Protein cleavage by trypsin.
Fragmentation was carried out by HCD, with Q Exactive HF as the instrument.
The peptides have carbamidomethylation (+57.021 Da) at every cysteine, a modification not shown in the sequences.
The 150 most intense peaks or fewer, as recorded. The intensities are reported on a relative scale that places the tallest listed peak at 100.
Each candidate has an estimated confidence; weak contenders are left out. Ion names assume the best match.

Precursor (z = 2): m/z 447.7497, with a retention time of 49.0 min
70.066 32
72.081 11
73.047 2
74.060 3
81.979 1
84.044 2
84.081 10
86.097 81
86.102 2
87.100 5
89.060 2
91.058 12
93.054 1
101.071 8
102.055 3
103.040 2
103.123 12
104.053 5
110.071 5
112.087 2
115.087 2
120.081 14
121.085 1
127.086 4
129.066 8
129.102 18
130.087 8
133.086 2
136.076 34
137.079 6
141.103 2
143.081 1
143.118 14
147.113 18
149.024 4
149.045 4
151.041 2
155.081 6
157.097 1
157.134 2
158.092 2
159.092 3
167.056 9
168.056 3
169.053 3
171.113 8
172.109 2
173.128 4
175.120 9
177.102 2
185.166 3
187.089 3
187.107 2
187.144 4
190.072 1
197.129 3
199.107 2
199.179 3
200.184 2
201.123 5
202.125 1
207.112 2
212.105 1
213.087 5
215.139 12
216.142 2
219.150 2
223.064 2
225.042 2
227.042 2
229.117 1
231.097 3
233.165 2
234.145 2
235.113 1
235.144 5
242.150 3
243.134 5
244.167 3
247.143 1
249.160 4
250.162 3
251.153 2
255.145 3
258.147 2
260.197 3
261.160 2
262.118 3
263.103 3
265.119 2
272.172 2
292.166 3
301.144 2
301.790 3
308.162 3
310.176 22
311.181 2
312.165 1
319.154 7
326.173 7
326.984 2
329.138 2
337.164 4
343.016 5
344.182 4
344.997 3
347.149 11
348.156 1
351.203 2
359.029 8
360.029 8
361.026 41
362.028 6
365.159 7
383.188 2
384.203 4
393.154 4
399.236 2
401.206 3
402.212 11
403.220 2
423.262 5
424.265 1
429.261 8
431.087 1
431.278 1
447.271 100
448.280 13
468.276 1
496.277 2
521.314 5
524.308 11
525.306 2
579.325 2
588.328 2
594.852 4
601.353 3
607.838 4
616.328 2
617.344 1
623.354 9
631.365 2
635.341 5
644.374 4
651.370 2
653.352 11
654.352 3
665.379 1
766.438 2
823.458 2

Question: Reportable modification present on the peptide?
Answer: Negative.

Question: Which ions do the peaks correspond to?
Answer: 74.060 (Imm-T) | 84.044 (Imm-E-H2O) | 84.081 (Imm-K-NH3) | 86.097 (Imm-L/I) | 87.100 (Imm-L/I iso1) | 101.071 (a2) | 102.055 (Imm-E) | 129.066 (b2) | 129.102 (y1-H2O) | 130.087 (y1-NH3) | 136.076 (Imm-Y) | 137.079 (Imm-Y iso1) | 147.113 (y1) | 242.150 (b3) | 292.166 (y2-H2O) | 310.176 (y2) | 311.181 (y2 iso1) | 326.173 (LET-H2O internal) | 344.182 (LET internal) | 401.206 (GLET internal) | 423.262 (y3) | 424.265 (y3 iso1) | 524.308 (y4) | 635.341 (y5-H2O) | 653.352 (y5) | 654.352 (y5 iso1) | 766.438 (y6) | 823.458 (y7)

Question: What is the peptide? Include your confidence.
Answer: {"AGLETLYK": "99%"}